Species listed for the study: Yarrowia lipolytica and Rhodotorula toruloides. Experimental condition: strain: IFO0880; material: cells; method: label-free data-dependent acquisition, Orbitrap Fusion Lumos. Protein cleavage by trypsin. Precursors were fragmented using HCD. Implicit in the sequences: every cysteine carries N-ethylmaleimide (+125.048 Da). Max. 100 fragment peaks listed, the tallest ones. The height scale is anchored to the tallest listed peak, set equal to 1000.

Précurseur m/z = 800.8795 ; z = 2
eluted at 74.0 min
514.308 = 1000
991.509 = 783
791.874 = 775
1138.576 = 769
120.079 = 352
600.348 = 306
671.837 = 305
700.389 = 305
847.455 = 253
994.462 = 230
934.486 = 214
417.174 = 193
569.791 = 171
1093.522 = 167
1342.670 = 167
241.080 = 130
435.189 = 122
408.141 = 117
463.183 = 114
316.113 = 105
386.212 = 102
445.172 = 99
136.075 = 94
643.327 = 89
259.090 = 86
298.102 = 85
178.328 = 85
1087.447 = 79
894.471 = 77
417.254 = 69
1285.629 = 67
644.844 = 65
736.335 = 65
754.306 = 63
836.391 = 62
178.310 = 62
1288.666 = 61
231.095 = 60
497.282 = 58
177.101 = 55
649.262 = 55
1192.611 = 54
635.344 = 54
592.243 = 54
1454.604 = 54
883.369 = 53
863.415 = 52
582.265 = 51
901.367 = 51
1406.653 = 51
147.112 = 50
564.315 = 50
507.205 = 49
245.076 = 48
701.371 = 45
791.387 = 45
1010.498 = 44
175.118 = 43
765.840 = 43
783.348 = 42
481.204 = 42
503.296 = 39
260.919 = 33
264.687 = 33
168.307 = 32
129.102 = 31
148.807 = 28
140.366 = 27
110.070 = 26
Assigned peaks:
y5: 514.31
y9: 991.51
prec-H2O²⁺: 791.87
y10: 1138.58
Imm-F: 120.08
y12²⁺: 671.84
y6: 700.39
y7: 847.46
y8: 934.49
y10²⁺: 569.79
y12: 1342.67
b2-H2O: 241.08
a4: 435.19
b4: 463.18
b3: 316.11
b4-H2O: 445.17
y11²⁺: 643.33
b2: 259.09
b3-H2O: 298.10
b9: 1087.45
y4: 417.25
b7: 754.31
a2: 231.10
y5-NH3: 497.28
b6-H2O: 649.26
b5-H2O: 592.24
b8-H2O: 883.37
b8: 901.37
y1: 147.11
internal EGFF: 481.20
y1-H2O: 129.10
Putative peptide: EEGFFGSFWPGGRK
P(correct): 99%
Molecular formula: C76H101N19O20
Calculated monoisotopic mass: 1599.7470 Da
Mass error: -1.6 ppm
Explained intensity: 71%
Order not fixed by the main ion series: G11-R13